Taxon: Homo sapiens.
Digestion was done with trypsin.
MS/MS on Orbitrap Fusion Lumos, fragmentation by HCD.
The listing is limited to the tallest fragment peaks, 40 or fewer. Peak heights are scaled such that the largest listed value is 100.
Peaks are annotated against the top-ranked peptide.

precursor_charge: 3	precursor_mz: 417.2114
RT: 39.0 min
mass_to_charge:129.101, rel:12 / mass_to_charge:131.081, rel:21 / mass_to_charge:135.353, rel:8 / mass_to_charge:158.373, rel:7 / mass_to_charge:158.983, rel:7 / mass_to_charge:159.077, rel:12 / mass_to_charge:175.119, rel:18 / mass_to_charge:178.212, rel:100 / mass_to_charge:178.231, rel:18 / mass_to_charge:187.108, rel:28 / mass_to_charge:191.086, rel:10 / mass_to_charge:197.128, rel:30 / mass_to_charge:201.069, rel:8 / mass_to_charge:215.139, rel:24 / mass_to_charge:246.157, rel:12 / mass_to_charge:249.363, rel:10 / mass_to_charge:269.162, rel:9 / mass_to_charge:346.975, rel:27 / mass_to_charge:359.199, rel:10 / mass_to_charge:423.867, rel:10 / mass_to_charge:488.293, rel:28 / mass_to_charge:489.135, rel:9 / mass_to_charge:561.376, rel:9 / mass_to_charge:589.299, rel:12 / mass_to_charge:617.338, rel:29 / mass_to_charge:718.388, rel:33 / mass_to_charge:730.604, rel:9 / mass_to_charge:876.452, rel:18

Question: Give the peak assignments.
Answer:
175.119: y1
246.157: y2
488.293: y3
617.338: y4
718.388: y5
876.452: y7
215.139: a2

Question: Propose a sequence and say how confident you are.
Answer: ELMSATEK[+114.0429]AR 99%

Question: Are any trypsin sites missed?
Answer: Missed sites: 0.

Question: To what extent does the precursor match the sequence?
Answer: Using the theoretical m/z of 417.2117, one obtains an error of -0.7 ppm.